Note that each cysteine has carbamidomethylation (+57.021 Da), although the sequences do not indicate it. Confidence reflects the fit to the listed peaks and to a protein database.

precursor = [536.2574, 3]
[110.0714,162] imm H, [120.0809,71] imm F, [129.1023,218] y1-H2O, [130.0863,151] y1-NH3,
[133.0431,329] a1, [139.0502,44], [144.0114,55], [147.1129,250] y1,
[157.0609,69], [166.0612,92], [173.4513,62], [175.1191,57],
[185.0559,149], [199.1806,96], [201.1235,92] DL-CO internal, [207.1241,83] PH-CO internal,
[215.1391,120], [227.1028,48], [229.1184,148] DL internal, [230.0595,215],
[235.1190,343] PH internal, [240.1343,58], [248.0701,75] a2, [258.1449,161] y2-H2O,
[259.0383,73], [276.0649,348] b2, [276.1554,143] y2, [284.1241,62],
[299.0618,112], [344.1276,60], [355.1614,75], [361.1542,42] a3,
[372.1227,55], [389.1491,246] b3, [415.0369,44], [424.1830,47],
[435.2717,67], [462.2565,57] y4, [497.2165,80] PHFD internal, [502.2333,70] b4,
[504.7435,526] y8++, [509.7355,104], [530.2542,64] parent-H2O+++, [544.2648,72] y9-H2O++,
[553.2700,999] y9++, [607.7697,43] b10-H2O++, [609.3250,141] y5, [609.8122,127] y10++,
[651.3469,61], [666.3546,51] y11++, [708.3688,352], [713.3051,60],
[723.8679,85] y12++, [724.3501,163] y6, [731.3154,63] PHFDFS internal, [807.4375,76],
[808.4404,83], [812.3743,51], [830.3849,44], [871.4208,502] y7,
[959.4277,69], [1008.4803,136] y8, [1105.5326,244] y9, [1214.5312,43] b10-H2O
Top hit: CDLLPHFDFSVEK
P(correct): 0.99
Close rivals: nothing close
Monoisotopic mass: 1605.7497 Da
Intensity explained: 71%
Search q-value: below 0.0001
Protein's organism: Sulfurospirillum multivorans
Precursor neutral mass: 1605.750 Da
Order taken from the database: S10-V11

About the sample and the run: Species listed for the study: Sulfurospirillum multivorans and Sulfurospirillum cavolei NBRC 109482. Recorded for this sample: material: cells; extract: crude extract, short SDS gel cleanup. Cleaved with trypsin. Mass spectrometer Orbitrap Fusion, fragmentation HCD.